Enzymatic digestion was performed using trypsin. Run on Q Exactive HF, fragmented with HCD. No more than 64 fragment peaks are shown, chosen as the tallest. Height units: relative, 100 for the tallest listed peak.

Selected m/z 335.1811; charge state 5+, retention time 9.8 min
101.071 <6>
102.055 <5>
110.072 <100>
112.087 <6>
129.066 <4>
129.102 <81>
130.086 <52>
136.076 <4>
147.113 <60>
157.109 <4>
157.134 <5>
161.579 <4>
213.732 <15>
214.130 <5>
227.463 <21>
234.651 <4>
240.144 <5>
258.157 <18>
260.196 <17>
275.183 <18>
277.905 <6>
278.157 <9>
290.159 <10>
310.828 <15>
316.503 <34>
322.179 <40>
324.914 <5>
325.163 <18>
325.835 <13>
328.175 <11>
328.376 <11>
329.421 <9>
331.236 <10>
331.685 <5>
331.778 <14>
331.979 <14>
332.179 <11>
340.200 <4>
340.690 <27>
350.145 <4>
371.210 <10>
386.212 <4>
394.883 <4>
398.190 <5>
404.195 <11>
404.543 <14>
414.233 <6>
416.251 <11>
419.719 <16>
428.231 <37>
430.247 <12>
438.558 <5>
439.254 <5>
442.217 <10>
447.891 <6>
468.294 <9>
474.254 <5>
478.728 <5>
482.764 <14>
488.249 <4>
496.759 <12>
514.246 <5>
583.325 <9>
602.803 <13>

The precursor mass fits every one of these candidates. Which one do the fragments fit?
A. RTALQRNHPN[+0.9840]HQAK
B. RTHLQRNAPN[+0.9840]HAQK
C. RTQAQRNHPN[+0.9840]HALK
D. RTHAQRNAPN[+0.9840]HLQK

RTQAQRNHPN[+0.9840]HALK, listed as C. b and y ions matched in the spectrum: 2 for A, 2 for B, 15 for C and 2 for D.

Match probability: 98%
Ions assigned:
147.113  y1
260.196  y2
331.236  y3
468.294  y4
234.651  y4^2
583.325  y5
340.690  y6^2
227.463  y6^3
258.157  b2
386.212  b3
371.210  b6^2
428.231  b7^2
496.759  b8^2
602.803  b10^2
447.891  b11^3
129.102  y1-18
130.086  y1-17
332.179  y6-17^2
240.144  b2-18
419.719  b7-17^2
488.249  b8-17^2
331.778  precursor-17^5
350.145  internal-HPN[+0.9840]
101.071  imm(Q)
110.072  imm(H)
112.087  imm(R-17)
331.979  precursor-17^5+i